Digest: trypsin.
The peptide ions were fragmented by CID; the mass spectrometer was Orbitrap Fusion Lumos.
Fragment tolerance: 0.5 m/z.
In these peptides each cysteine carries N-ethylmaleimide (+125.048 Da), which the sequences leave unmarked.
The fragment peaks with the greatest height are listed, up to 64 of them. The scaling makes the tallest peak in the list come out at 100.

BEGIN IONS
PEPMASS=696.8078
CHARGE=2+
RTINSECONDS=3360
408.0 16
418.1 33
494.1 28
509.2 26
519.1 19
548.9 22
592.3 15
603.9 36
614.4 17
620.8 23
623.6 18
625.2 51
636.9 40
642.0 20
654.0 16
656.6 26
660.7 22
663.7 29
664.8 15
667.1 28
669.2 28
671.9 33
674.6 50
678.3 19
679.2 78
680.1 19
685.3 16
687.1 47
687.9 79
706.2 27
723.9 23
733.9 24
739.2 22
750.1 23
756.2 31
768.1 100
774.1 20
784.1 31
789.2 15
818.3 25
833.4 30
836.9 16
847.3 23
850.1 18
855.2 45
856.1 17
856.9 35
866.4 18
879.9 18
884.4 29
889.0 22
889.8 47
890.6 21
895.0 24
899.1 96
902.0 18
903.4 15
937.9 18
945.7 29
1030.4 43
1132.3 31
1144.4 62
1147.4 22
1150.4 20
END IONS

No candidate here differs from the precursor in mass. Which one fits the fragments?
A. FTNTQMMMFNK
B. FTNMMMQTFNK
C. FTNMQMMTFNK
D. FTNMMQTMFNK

Option B.

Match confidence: 0.99
Assignments: [(408.0, "y3"), (509.2, "y4"), (768.1, "y6"), (1030.4, "y8"), (1144.4, "y9"), (494.1, "b4"), (625.2, "b5"), (756.2, "b6"), (884.4, "b7"), (1132.3, "b9"), (739.2, "b6-NH3"), (687.9, "precursor-H2O++")]